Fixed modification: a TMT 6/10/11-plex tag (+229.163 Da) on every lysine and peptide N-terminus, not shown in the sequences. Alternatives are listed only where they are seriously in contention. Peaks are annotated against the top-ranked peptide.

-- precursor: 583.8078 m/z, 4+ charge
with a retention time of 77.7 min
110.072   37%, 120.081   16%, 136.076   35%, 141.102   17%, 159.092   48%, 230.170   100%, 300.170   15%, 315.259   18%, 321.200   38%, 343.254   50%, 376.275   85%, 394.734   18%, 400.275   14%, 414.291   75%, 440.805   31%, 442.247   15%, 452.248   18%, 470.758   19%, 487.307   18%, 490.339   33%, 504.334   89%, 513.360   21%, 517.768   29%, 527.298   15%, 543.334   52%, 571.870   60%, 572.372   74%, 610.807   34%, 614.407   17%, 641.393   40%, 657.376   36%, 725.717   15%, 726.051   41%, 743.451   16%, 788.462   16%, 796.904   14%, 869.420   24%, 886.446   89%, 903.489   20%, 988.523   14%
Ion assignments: 110.07 (imm. H), 120.08 (imm. F), 159.09 (imm. W), 230.17 (whole tag), 300.17 (LW internal), 315.26 (a1), 321.20 (y3^2), 343.25 (b1), 376.28 (y1), 394.73 (y4^2), 414.29 (b2), 452.25 (y5^2), 487.31 (y2-NH3), 504.33 (y2), 517.77 (y6^2), 543.33 (b3), 610.81 (y7^2), 641.39 (y3), 657.38 (b4), 788.46 (y4), 869.42 (b6-NH3), 886.45 (b6), 903.49 (y5)
Proposed sequence: IAENNDLLWMDFHQK 0.99
PTMs: only the fixed ones | Theoretical neutral mass: 2331.2087 Da | Backbone bonds with an ion: 12 of 14 | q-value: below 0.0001 | Source protein: Myc box-dependent-interacting protein 1 (BIN1, A0A3Q2KPL5) | Taxon: Equus caballus | Order taken from the database: N5-D6

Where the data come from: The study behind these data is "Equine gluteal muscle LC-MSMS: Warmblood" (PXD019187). This sample is of Equus caballus origin. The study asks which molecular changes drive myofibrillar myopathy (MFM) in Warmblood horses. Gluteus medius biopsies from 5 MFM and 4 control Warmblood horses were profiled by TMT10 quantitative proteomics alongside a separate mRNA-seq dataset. Snap-frozen gluteal muscle in RIPA buffer; FASP trypsin digest; C18 desalting; TMT10 labelling, pooled; OFFGEL fractionation into 12 fractions; EASY-nLC 1200 C18 nano-LC; Q Exactive HF-X, top 20 HCD. Sample details: strain: Warmblood; material: gluteus medius muscle; mixed groups: myofibrillar myopathy and control horses in one TMT10 set; extract: RIPA buffer protein extract, tryptic peptides. Enzymatic digestion was performed using trypsin.